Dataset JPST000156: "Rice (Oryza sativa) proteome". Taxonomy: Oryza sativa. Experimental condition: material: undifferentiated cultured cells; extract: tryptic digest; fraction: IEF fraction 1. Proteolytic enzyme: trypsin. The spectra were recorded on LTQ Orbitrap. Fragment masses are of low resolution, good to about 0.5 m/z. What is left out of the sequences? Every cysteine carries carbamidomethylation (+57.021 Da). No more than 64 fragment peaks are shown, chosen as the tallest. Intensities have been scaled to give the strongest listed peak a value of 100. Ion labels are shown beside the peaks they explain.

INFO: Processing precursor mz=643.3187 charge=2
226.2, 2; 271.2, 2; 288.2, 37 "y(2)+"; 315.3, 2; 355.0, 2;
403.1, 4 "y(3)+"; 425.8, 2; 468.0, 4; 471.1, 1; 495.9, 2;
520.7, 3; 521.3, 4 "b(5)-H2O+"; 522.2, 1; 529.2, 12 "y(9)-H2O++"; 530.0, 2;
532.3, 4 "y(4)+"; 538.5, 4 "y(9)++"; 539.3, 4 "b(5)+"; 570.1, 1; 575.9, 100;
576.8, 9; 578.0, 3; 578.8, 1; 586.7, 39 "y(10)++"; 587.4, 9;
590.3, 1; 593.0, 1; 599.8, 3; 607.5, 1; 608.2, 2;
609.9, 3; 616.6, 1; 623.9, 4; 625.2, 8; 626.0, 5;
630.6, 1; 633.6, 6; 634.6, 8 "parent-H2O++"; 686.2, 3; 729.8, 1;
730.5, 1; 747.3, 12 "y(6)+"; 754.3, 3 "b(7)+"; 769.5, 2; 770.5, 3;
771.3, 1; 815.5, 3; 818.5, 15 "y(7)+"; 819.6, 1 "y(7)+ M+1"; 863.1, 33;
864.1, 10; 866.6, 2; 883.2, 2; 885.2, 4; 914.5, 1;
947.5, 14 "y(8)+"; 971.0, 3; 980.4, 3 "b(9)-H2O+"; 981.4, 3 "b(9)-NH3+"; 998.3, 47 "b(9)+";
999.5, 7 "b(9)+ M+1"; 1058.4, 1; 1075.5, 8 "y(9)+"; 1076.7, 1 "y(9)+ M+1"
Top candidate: LPQEANTEDLR (firm, 99%)
Modifications: none; Calculated monoisotopic mass: 1284.6310 Da; Precursor error: -6.3 ppm; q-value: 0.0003; Measured neutral mass: 1284.623 Da; Order not shown by the fragments: N6-T7, L10-R11